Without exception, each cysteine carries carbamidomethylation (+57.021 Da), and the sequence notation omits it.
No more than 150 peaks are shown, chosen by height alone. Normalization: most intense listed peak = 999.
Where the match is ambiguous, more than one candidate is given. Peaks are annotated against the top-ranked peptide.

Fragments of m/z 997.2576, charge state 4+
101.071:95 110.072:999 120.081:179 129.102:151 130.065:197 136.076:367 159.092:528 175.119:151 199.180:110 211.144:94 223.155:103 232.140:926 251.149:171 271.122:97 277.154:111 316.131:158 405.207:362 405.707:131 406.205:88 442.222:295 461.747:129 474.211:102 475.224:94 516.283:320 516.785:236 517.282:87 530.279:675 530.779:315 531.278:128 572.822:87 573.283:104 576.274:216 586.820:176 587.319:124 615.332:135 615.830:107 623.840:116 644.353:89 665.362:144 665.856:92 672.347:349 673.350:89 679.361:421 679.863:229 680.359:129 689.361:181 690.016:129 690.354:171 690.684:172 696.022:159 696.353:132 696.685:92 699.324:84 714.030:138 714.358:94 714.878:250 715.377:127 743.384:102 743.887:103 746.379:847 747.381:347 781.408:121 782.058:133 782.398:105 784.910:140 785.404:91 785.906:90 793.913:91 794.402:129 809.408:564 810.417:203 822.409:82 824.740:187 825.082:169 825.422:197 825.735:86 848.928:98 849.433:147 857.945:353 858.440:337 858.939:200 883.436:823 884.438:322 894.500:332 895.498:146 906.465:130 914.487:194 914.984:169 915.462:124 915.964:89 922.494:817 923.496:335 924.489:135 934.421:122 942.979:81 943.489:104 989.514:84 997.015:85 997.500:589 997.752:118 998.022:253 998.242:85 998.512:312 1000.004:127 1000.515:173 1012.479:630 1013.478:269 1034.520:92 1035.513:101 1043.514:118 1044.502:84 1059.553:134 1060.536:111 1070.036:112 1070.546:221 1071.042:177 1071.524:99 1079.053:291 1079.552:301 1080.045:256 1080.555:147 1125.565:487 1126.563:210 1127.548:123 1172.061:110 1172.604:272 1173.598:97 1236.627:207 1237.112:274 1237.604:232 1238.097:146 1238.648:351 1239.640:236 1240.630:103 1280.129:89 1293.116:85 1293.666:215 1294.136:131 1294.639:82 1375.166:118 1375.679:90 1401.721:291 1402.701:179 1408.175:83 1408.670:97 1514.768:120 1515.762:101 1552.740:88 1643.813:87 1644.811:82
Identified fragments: 101.07 -> Imm-Q, 110.07 -> Imm-H, 136.08 -> Imm-Y, 159.09 -> Imm-W, 175.12 -> y1, 223.16 -> int(HI-CO), 232.14 -> y2, 251.15 -> int(HI), 271.12 -> b2-NH3, 277.15 -> int(LY), 316.13 -> int(WE), 405.21 -> b7++, 405.71 -> b7++ iso1, 406.21 -> b7++ iso2, 442.22 -> y8++, 461.75 -> b8++, 474.21 -> b4, 475.22 -> y4, 530.28 -> b9++, 530.78 -> b9++ iso1, 531.28 -> b9++ iso2, 573.28 -> b5, 576.27 -> y5, 586.82 -> b10++, 587.32 -> b10++ iso1, 615.33 -> b11++, 615.83 -> b11++ iso1, 644.35 -> a6, 672.35 -> b6, 673.35 -> b6 iso1, 679.36 -> b12++, 679.86 -> b12++ iso1, 680.36 -> b12++ iso2, 689.36 -> y6, 696.02 -> b20+++, 696.35 -> b20+++ iso1, 696.69 -> b20+++ iso2, 714.88 -> b13++, 715.38 -> b13++ iso1, 743.38 -> b14++, 743.89 -> b14++ iso1, 746.38 -> y7, 747.38 -> y7 iso1, 781.41 -> a7, 784.91 -> b15-H2O++, 793.91 -> b15++, 809.41 -> b7, 810.42 -> b7 iso1, 822.41 -> y14++, 824.74 -> b23+++, 825.08 -> b23+++ iso1, 825.42 -> b23+++ iso2, 848.93 -> b16-H2O++, 849.43 -> b16-NH3++, 857.95 -> b16++, 858.44 -> b16++ iso1, 858.94 -> b16++ iso2, 883.44 -> y8, 884.44 -> y8 iso1, 894.50 -> a8, 895.50 -> a8 iso1, 906.47 -> y15-H2O++, 914.49 -> b17++, 914.98 -> b17++ iso1, 915.46 -> y15++, 915.96 -> y15++ iso1, 922.49 -> b8, 923.50 -> b8 iso1, 1000.00 -> b19++, 1012.48 -> y9, 1013.48 -> y9 iso1, 1034.52 -> b20-H2O++, 1059.55 -> b9, 1070.04 -> b21-H2O++, 1070.55 -> b21-NH3++, 1071.04 -> b21-NH3++ iso1, 1071.52 -> y19-NH3++, 1079.05 -> b21++, 1079.55 -> b21++ iso1, 1080.05 -> b21++ iso2, 1080.56 -> b21++ iso3, 1125.57 -> y10, 1126.56 -> y10 iso1, 1127.55 -> y20-H2O++, 1236.63 -> b23++, 1238.65 -> y11, 1401.72 -> y12, 1643.81 -> y14, 1644.81 -> y14 iso1
Putative peptide: MRGEVVHIHLGQAGTQLGNSAWELYLLEHGLTQDGR (confidence 0.99)
Modifications: none
Formula: C174H273N53O53S
Bond coverage: 30 of 35
Order not shown by the fragments: M1-E4, G18-N19, Q33-D34

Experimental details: Species of origin: Neurospora crassa. Recorded for this sample: strain: FGSC 2489; genotype: wild type; medium: Vogel's salts, pre-grown on 2% sucrose; treatment: glucomannodextrins; dose: 2 mM; time: 2 minute. For digestion, trypsin was used. Instrument for these spectra: Q Exactive.